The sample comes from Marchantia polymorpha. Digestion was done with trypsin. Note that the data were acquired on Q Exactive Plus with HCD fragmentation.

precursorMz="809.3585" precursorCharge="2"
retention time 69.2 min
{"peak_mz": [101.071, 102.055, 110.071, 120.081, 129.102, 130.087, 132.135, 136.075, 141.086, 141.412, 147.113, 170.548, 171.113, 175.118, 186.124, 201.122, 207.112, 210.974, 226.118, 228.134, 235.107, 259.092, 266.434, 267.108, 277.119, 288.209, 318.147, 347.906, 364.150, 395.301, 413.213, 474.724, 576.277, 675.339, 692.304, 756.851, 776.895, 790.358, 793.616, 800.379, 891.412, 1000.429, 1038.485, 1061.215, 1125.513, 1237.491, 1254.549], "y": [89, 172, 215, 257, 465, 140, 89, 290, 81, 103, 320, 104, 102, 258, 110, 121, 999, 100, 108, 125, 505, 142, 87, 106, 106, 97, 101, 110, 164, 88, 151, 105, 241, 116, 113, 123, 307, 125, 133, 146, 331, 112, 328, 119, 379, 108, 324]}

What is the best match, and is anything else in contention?
SFEESFTDVYHEK
Confidence in the match: high, 99%
Next best: none in contention

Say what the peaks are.
* 102.06 = E immonium
* 110.07 = H immonium
* 120.08 = F immonium
* 129.10 = y1-H2O
* 130.09 = y1-NH3
* 136.08 = Y immonium
* 147.11 = y1
* 207.11 = a2
* 235.11 = b2
* 259.09 = int(EE)
* 267.11 = int(HE)
* 277.12 = int(FE)
* 364.15 = b3
* 413.21 = y3
* 576.28 = y4
* 675.34 = y5
* 692.30 = y11++
* 790.36 = y6
* 891.41 = y7
* 1038.49 = y8
* 1125.51 = y9
* 1254.55 = y10

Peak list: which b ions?
b2 and b3.

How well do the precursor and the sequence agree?
The error is +1.8 ppm relative to the theoretical m/z of 809.3570.

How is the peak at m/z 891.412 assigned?
Ion y7 is the peak at m/z 891.412: the last 7 residues (TDVYHEK), charge 1+.

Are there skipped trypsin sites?
No site was missed.